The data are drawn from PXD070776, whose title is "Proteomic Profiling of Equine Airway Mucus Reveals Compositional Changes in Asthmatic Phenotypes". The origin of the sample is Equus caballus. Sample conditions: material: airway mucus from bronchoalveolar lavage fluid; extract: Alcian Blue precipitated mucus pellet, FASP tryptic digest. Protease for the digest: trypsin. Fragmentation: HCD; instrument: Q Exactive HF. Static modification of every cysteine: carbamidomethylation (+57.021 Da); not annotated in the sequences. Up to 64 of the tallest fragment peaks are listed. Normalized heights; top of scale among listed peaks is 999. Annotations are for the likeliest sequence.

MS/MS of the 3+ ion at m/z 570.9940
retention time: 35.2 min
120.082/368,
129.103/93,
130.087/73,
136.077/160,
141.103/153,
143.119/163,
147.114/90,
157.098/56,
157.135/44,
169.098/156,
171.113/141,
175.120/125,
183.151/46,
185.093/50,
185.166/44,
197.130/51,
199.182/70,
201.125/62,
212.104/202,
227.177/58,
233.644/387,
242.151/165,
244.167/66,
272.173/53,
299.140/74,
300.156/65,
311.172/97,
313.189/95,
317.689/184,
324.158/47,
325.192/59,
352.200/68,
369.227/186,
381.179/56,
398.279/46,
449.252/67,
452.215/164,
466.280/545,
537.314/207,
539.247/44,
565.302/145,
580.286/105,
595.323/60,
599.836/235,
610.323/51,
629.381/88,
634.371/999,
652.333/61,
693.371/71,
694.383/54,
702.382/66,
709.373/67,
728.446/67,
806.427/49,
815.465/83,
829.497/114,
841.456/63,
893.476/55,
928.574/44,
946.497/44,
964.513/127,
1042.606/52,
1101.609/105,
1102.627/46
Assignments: 141.103 int PA-CO; 143.119 int GL-CO; 157.098 int SP-CO; 169.098 int PA; 171.113 int GL; 175.120 y1; 185.093 int SP; 201.125 int LS; 233.644 y4 2+; 242.151 b3; 272.173 y2; 313.189 b4; 317.689 y6 2+; 324.158 int PPE; 352.200 y3-NH3; 369.227 y3; 381.179 int PPEG; 449.252 y4-NH3; 452.215 int PPEGA; 466.280 y4; 537.314 y5; 565.302 int PPEGAL; 599.836 y12 2+; 634.371 y6; 893.476 b10; 946.497 b11-H2O; 964.513 b11; 1101.609 y11
ID: AGLALSPPEGALPAPPPR (confidence 99%)
Calculated mass: 1709.9465 Da | Precursor error: +8.0 ppm | Matched intensity: 63% | Bonds covered: 12 of 17 | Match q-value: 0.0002 | Species: Equus caballus | Residues the ladder does not order: A1-L3, L5-S6, P8-G10